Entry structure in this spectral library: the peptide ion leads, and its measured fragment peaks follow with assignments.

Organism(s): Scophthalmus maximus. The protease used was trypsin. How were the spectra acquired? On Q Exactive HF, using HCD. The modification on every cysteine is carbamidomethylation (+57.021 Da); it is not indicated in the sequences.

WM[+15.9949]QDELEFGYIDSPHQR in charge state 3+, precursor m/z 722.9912
110.072 | 9.0 <immonium H>
120.081 | 65.7 <immonium F>
129.102 | 11.5
136.076 | 90.2 <immonium Y>
159.092 | 35.1 <immonium W>
170.060 | 10.7
175.119 | 15.2 <y(1)>
243.134 | 9.3 <int EL>
253.097 | 37.8
265.117 | 12.7
303.178 | 9.0 <y(2)>
312.664 | 8.2 <y(5)^2>
334.122 | 15.1 <b(2)>
370.178 | 8.7 <y(6)^2>
426.719 | 12.2 <y(7)^2>
508.250 | 9.1 <y(8)^2>
536.760 | 13.5 <y(9)^2>
537.287 | 36.0 <y(4)>
610.299 | 16.1 <y(10)^2>
624.322 | 60.1 <y(5)>
704.317 | 10.6
705.323 | 12.6
706.233 | 11.1
739.348 | 100.0 <y(6)>
752.384 | 8.3
819.344 | 8.9
850.460 | 10.5
851.452 | 9.5
852.432 | 52.9 <y(7)>
908.917 | 14.4 <y(15)-NH3^2>
948.371 | 22.5 <b(7)>
979.493 | 8.2
980.502 | 10.2
1015.494 | 17.3 <y(8)>
1072.516 | 43.3 <y(9)>
1081.543 | 10.5
1152.523 | 16.7
1153.484 | 10.5
1219.583 | 23.6 <y(10)>
1348.637 | 9.1 <y(11)>
P(correct): 0.99

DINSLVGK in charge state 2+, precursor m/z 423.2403
120.081 | 26.0
125.107 | 4.0
129.102 | 12.8 <y(1)-H2O>
130.086 | 5.8 <y(1)-NH3>
136.076 | 5.9
141.102 | 4.7
142.123 | 11.9
143.118 | 5.3
147.113 | 12.6 <y(1)>
152.107 | 6.5
169.133 | 5.8
175.119 | 9.1
187.144 | 27.0
196.145 | 4.1
201.123 | 100.0 <a(2)>
204.134 | 15.1 <y(2)>
215.139 | 13.2
217.137 | 4.2
221.129 | 4.5
227.104 | 4.1
228.135 | 6.6
229.118 | 8.2 <b(2)>
303.204 | 11.6 <y(3)>
315.167 | 11.3 <a(3)>
373.208 | 24.9
395.205 | 5.6
452.251 | 5.0
482.236 | 17.0
483.239 | 21.8
486.294 | 7.5 <y(5)-NH3>
503.317 | 8.4 <y(5)>
599.326 | 4.5
600.334 | 9.0 <y(6)-NH3>
617.358 | 57.7 <y(6)>
629.304 | 23.5
630.306 | 64.6
657.434 | 4.1
730.359 | 4.8
731.354 | 36.7
741.333 | 6.1
P(correct): 0.98

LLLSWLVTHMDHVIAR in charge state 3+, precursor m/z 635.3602
110.071 | 15.2 <immonium H>
120.081 | 30.7
136.076 | 18.7
147.113 | 19.9
159.092 | 14.6 <immonium W>
175.119 | 17.7 <y(1)>
186.510 | 10.4
199.180 | 95.5 <a(2)>
201.124 | 21.4 <int LS>
225.952 | 11.2
225.976 | 21.1
227.176 | 66.2 <b(2)>
274.121 | 12.7 <int SW>
387.204 | 11.4 <int LSW>
489.748 | 13.6 <y(8)^2>
540.775 | 13.1
589.807 | 21.9 <y(10)^2>
590.323 | 16.3
595.371 | 13.3 <y(5)>
646.353 | 38.7 <y(11)^2>
657.341 | 13.7
688.030 | 11.9
739.389 | 41.2 <y(12)^2>
782.910 | 65.7 <y(13)^2>
784.418 | 13.5
839.452 | 86.2 <y(14)^2>
839.946 | 100.0
896.973 | 18.0
916.011 | 13.5
978.494 | 20.4 <y(8)>
1057.607 | 13.5
1079.543 | 35.3 <y(9)>
1188.365 | 14.9
P(correct): 0.99

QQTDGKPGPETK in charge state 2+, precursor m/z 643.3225
129.066 | 3.0
129.102 | 9.0 <y(1)-H2O>
146.092 | 5.5
147.113 | 4.0 <y(1)>
186.123 | 4.0 <int GK>
211.119 | 1.9
212.103 | 2.3
239.114 | 5.4 <b(2)-H2O>
240.098 | 11.5 <b(2)-NH3>
248.161 | 8.6 <y(2)>
257.124 | 6.7 <b(2)>
274.103 | 1.7 <int TDG>
341.145 | 3.6 <b(3)-NH3>
381.176 | 1.8 <int PGPE>
384.185 | 1.8
407.226 | 2.2 <y(8)^2>
438.163 | 2.2
455.188 | 4.9 <b(4)-H2O>
456.177 | 2.6 <b(4)-NH3>
474.257 | 3.1 <y(4)>
513.195 | 1.9 <b(5)-NH3>
515.267 | 4.3 <y(10)^2>
531.275 | 2.2 <y(5)>
561.267 | 2.2 <b(11)-H2O^2>
570.274 | 3.1 <b(11)^2>
570.777 | 4.2 <y(11)-NH3^2>
610.321 | 3.3 <y(6)-H2O>
616.801 | 2.0
623.281 | 1.9
625.314 | 9.2
625.807 | 20.4
628.330 | 41.6 <y(6)>
634.317 | 76.2 <precursor-H2O^2>
634.813 | 100.0 <precursor-NH3^2>
640.305 | 5.1 <b(6)-H2O>
756.415 | 2.6
813.445 | 12.5 <y(8)>
928.470 | 8.6 <y(9)>
1021.464 | 3.8 <b(10)-NH3>
1029.521 | 19.8 <y(10)>
P(correct): 0.99

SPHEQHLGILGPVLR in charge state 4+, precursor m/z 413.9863
110.071 | 8.9 <immonium H>
115.087 | 4.3
120.081 | 11.7
127.087 | 8.8 <int GP-CO>
147.113 | 5.2
155.082 | 5.6 <int GP>
169.134 | 12.8 <int PV-CO>
175.119 | 25.0 <y(1)>
185.093 | 4.2 <b(2)>
187.145 | 8.4
197.129 | 8.1 <int PV>
215.140 | 6.9
217.134 | 4.3
242.666 | 70.8 <y(4)^2>
271.177 | 18.9 <y(5)^2>
288.203 | 60.6 <y(2)>
314.196 | 4.1
323.161 | 5.4
344.662 | 6.9
351.669 | 24.9
358.660 | 7.2 <b(6)^2>
387.271 | 63.6 <y(3)>
394.215 | 26.9
401.205 | 4.3
408.210 | 12.5
429.714 | 7.1
434.706 | 10.5 <b(8)-H2O^2>
443.712 | 100.0 <b(8)^2>
443.790 | 4.3
484.325 | 38.4 <y(4)>
486.257 | 51.9
492.261 | 4.6
493.266 | 10.8
500.254 | 55.6 <b(9)^2>
541.344 | 40.8 <y(5)>
556.799 | 9.1 <b(10)^2>
585.308 | 29.8 <b(11)^2>
702.337 | 4.4
716.311 | 8.3 <b(6)>
886.420 | 13.2 <b(8)>
P(correct): 0.99

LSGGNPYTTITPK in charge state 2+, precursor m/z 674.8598
129.102 | 17.2 <y(1)-H2O>
147.112 | 4.5 <y(1)>
155.118 | 3.3
173.129 | 16.6 <a(2)>
183.113 | 8.8 <b(2)-H2O>
201.124 | 16.3 <b(2)>
229.093 | 7.4 <int GGN>
240.134 | 6.5 <b(3)-H2O>
244.165 | 25.5 <y(2)>
253.118 | 9.1
272.124 | 4.2
316.125 | 13.6 <int SGGN>
345.214 | 17.2 <y(3)>
366.178 | 4.0
384.188 | 10.0
394.172 | 6.6
401.214 | 4.9 <a(5)>
412.182 | 11.4 <b(5)-NH3>
429.210 | 11.7 <b(5)>
460.758 | 21.7 <y(8)^2>
558.292 | 3.4
559.350 | 7.5 <y(5)>
561.759 | 4.3
659.342 | 6.0
660.391 | 14.1 <y(6)>
665.862 | 3.2
677.353 | 7.3 <int PYTTIT>
805.411 | 4.4
823.455 | 10.6 <y(7)>
893.407 | 5.5
902.501 | 3.9 <y(8)-H2O>
904.478 | 3.4
920.509 | 100.0 <y(8)>
1005.531 | 3.4
1006.516 | 4.3
1034.552 | 8.7 <y(9)>
1076.570 | 4.3
1091.573 | 6.2 <y(10)>
1148.594 | 25.5 <y(11)>
1235.626 | 18.0 <y(12)>
P(correct): 0.99